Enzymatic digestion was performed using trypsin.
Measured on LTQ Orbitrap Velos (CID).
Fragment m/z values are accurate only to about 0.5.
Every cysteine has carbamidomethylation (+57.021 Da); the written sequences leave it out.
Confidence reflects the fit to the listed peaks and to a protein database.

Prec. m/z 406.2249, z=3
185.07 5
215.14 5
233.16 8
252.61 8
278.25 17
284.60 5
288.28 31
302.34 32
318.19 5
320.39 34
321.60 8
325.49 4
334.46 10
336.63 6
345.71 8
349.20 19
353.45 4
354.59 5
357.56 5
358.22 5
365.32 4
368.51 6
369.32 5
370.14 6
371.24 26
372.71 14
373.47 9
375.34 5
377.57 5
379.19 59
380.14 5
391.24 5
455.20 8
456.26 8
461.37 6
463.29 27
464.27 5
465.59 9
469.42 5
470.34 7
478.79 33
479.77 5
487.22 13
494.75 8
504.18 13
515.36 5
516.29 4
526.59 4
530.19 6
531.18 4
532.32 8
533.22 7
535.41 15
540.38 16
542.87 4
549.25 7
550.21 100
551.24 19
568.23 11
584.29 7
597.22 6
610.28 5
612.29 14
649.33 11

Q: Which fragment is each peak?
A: 233.16 a(2), 278.25 y(2), 318.19 b(3), 334.46 b(6)(2+), 349.20 y(3), 372.71 y(7)-H2O(2+), 455.20 b(4), 463.29 y(4), 464.27 y(4) M+1, 478.79 y(9)(2+), 535.41 y(10)(2+), 550.21 y(5), 551.24 y(5) M+1, 568.23 b(5), 649.33 y(6)

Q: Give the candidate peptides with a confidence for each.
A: M(ox)LGHLVSNAPR(+6) [very high, 99%]

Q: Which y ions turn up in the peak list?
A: y2, y3, y4, y5, y6, y9 and y10.

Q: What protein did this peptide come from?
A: Serine/threonine-protein kinase mTOR (MTOR, P42345), residues 756 to 766.